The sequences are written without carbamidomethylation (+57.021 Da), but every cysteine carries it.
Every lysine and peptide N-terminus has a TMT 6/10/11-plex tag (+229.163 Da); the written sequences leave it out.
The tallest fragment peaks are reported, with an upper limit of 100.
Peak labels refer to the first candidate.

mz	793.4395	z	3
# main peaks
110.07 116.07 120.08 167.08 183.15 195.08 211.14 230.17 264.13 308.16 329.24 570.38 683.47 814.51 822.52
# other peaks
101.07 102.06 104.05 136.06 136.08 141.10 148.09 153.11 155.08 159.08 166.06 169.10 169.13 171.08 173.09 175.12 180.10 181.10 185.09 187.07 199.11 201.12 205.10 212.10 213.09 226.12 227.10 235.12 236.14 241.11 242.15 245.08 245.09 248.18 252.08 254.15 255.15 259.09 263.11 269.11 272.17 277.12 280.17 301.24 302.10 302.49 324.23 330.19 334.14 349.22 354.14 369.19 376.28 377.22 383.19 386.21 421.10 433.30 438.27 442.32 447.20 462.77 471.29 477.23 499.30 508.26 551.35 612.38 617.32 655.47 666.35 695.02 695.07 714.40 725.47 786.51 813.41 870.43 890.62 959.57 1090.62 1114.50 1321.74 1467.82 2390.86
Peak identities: 101.07: imm(Q), 104.05: imm(M), 110.07: imm(H), 175.12: y1+, 183.15: internal-PI-CO, 211.14: internal-PI, 212.10: internal-NP, 230.17: cleaved tag, 235.12: internal-HP, 241.11: internal-MH-CO, 242.15: internal-IQ, 255.15: y2-NH3+, 269.11: internal-MH, 272.17: y2+, 301.24: a1+, 324.23: internal-PLI, 329.24: b1+, 369.19: y3-NH3+, 386.21: y3+, 438.27: internal-ILNP, 442.32: b2+, 499.30: y4+, 551.35: internal-PLILN, 570.38: b3+, 612.38: y5+, 655.47: a4+, 683.47: b4+, 725.47: y6+, 786.51: a5+, 814.51: b5+, 822.52: y7+, 959.57: y8+, 1090.62: y9+
Candidates, best first: {"VIQLMPS[Phospho]PIMHPLILNPR": "very strong"}
Modified residues: phosphorylation on S7
Molecular formula: C103[13C]4H182N26[15N]O27PS2
Monoisotopic mass: 2377.2982 Da
Matched intensity: 62%
Cleavages seen: 14 of 17
Measured neutral mass: 2377.297 Da
Order not shown by the fragments: P6-I9

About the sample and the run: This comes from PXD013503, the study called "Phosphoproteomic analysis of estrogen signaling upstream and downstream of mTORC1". The origin of the sample is Homo sapiens. Sample details: strain: MCF-7; material: cells; mixed conditions: estrogen; estrogen plus rapamycin. The instrument used was Q Exactive.